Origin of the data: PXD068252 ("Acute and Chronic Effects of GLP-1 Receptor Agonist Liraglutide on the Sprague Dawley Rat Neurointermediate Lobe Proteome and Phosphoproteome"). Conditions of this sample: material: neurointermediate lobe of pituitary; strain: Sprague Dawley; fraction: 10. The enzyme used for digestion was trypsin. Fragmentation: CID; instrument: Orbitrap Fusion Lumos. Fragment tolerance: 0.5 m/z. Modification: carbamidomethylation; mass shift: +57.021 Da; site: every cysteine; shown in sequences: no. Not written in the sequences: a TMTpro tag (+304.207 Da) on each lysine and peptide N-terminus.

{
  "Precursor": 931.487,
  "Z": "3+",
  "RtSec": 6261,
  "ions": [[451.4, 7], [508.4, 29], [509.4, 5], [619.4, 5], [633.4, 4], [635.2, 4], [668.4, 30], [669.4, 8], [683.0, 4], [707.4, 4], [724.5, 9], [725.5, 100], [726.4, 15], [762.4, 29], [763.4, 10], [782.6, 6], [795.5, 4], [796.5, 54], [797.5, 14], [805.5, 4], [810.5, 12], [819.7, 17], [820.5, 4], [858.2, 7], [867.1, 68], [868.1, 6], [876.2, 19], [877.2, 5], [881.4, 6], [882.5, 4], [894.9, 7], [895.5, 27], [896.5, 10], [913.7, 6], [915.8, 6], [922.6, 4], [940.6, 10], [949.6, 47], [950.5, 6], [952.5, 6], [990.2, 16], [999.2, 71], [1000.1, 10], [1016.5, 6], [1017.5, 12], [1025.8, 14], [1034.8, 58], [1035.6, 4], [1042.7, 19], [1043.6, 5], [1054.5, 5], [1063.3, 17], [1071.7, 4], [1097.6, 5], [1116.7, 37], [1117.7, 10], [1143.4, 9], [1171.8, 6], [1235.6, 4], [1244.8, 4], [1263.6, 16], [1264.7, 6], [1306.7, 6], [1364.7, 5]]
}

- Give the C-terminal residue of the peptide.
  K = lysine.

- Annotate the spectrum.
  y(1) = 451.4 | y(2) = 508.4 | y(3) = 668.4 | y(4) = 725.5 | y(5) = 796.5 | y(6) = 895.5 | y(7) = 1042.7 | b(4) = 633.4 | b(5) = 762.4 | b(8) = 1017.5 | b(9) = 1116.7 | b(10) = 1263.6 | b(11) = 1364.7 | b(11)++ = 683.0 | b(14)++ = 819.7 | b(15)++ = 876.2 | b(16)++ = 949.6 | b(17)++ = 999.2 | b(18)++ = 1034.8 | b(19)++ = 1063.3 | b(20)++ = 1143.4 | b(21)++ = 1171.8 | y(4)-H2O = 707.4 | b(14)-H2O++ = 810.5 | b(15)-H2O++ = 867.1 | b(16)-H2O++ = 940.6 | b(17)-H2O++ = 990.2 | b(18)-H2O++ = 1025.8 | y(2) isotope = 509.4 | y(3) isotope = 669.4 | y(4) isotope = 726.4 | b(5) isotope = 763.4 | y(5) isotope = 797.5 | y(6) isotope = 896.5 | y(7) isotope = 1043.6 | b(9) isotope = 1117.7 | b(10) isotope = 1264.7

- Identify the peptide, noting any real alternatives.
  - PGSSEPSAVFTGDTLFVAGCGK (99%)